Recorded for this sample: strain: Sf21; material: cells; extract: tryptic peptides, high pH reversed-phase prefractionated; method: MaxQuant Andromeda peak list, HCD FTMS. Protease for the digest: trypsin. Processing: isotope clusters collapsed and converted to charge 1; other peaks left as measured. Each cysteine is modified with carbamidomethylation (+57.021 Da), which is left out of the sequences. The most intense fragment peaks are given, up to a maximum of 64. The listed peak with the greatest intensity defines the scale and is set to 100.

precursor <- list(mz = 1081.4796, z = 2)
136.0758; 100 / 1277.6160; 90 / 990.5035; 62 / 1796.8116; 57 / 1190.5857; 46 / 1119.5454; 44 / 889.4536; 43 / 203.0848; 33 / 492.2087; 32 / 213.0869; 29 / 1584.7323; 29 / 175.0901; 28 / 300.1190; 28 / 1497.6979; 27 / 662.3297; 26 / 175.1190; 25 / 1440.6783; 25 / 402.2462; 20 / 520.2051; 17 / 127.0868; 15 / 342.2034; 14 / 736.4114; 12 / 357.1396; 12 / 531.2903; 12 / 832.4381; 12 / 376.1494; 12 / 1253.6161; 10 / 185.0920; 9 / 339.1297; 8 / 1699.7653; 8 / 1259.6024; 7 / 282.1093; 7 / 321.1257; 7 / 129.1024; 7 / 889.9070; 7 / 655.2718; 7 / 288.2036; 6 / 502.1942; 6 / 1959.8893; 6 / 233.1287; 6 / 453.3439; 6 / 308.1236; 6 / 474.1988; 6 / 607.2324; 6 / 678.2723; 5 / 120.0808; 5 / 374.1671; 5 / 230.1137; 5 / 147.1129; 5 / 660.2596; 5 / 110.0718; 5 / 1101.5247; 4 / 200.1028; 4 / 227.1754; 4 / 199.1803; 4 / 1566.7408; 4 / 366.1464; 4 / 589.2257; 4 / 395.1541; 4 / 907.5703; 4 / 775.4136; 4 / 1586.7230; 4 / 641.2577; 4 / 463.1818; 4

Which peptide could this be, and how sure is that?
AMYPDSGYSAETGGIMENLR (99%)

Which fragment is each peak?
m/z 175.1190: y1+
m/z 288.2036: y2+
m/z 402.2462: y3+
m/z 531.2903: y4+
m/z 662.3297: y5+
m/z 775.4136: y6+
m/z 832.4381: y7+
m/z 889.4536: y8+
m/z 990.5035: y9+
m/z 1119.5454: y10+
m/z 1190.5857: y11+
m/z 1277.6160: y12+
m/z 1440.6783: y13+
m/z 1497.6979: y14+
m/z 1584.7323: y15+
m/z 1699.7653: y16+
m/z 1796.8116: y17+
m/z 1959.8893: y18+
m/z 203.0848: b2+
m/z 366.1464: b3+
m/z 1259.6024: y12-H2O+
m/z 889.9070: y17-H2O++
m/z 175.0901: a2+
m/z 185.0920: int. PD-CO
m/z 213.0869: int. PD
m/z 282.1093: int. PDS-H2O
m/z 300.1190: int. PDS
m/z 308.1236: int. SGY
m/z 357.1396: int. PDSG
m/z 376.1494: int. YPD
m/z 395.1541: int. SGYS
m/z 463.1818: int. YPDS
m/z 520.2051: int. PDSGY
m/z 607.2324: int. PDSGYS
m/z 136.0758: imm(Y)

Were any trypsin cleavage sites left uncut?
No site was missed.

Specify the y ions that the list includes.
y1, y2, y3, y4, y5, y6, y7, y8, y9, y10, y11, y12, y13, y14, y15, y16, y17 and y18.

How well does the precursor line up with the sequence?
The calculated m/z equals 1081.4801; accordingly, the error equals -0.4 ppm.

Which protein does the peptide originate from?
Uncharacterized protein C05D11.1-like (LOC118273517, A0A9R0EU95, Spodoptera frugiperda), residues 170 to 189; it is shared, with other genes numbering 1.